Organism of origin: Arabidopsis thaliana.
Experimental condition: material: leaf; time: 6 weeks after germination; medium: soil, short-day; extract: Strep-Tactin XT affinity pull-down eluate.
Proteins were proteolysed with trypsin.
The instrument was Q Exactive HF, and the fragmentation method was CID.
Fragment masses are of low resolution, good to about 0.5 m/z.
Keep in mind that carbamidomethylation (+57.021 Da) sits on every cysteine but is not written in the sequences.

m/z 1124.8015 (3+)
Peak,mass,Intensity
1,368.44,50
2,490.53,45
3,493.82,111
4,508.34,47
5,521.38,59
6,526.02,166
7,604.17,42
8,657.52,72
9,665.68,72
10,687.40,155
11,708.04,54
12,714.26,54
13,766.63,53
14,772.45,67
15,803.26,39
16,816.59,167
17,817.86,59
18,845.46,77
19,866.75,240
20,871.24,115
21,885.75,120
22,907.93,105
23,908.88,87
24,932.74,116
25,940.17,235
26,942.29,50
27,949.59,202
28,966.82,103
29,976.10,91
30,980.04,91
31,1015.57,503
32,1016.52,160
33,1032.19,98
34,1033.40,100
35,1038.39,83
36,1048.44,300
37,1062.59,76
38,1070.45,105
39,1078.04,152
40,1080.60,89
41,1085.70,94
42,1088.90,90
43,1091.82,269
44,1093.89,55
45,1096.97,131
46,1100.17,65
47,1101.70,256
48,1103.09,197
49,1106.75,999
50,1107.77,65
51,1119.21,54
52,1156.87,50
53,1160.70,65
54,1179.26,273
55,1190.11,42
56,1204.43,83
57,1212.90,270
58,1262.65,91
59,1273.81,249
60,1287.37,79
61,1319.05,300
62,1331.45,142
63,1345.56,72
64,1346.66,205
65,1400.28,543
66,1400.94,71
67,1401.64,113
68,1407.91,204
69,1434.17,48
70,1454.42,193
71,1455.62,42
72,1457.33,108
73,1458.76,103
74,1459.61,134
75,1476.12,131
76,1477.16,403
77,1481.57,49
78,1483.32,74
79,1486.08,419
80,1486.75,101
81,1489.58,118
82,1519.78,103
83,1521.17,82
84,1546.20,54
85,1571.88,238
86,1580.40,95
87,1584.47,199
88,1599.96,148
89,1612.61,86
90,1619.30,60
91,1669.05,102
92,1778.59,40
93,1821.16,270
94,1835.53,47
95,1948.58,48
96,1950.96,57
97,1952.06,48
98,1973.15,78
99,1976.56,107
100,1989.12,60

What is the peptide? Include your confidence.
ETTAGNYSEDEIIAM(ox)LHECNM(ox)DPDETAQR
Confidence: 98%

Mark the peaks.
604.17 (y5) | 816.59 (y7) | 866.75 (y14 2+) | 940.17 (y15 2+) | 1032.19 (y17 2+) | 1048.44 (y27 3+) | 1088.90 (y18 2+) | 1319.05 (y22 2+) | 1400.28 (y23 2+) | 1457.33 (y24 2+) | 1481.57 (y12) | 1486.08 (y25 2+) | 1521.17 (y26 2+) | 1571.88 (y27 2+) | 1599.96 (b28 2+)

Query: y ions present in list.
y5, y7, y12, y14, y15, y17, y18, y22, y23, y24, y25, y26 and y27.